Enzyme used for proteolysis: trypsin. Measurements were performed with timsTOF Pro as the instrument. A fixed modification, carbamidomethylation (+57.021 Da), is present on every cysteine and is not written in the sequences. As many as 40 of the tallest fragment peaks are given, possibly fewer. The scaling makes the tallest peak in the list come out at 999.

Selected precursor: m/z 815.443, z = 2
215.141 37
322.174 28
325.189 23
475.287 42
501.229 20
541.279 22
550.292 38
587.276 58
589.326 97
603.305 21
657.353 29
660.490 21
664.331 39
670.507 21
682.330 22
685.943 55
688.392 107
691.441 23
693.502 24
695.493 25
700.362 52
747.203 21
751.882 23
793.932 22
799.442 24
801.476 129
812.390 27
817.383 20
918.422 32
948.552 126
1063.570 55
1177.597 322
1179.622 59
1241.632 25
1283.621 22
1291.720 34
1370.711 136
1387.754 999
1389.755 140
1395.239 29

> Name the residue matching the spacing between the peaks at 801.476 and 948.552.
The gap comes to 147.076. The residue that fits is phenylalanine (F), residue mass 147.068.

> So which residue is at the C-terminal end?
Lysine, i.e. K.

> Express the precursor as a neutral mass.
It comes to 1628.871 Da, via (m/z − 1.00728) × 2.

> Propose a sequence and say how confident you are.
{"EIPINDFLVNTNIK": 0.99}

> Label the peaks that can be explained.
475.29 = y4; 589.33 = y5; 688.39 = y6; 801.48 = y7; 948.55 = y8; 1063.57 = y9; 1177.60 = y10; 1387.75 = y12; 682.33 = b6; 1370.71 = b12; 322.17 = b3-H2O; 550.29 = b5-NH3; 664.33 = b6-H2O; 812.39 = b7-NH3; 215.14 = a2; 587.28 = internal PINDF; 700.36 = internal PINDFL

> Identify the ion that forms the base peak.
m/z 1387.754 = y12; the last 12 residues (PINDFLVNTNIK), charge 1+.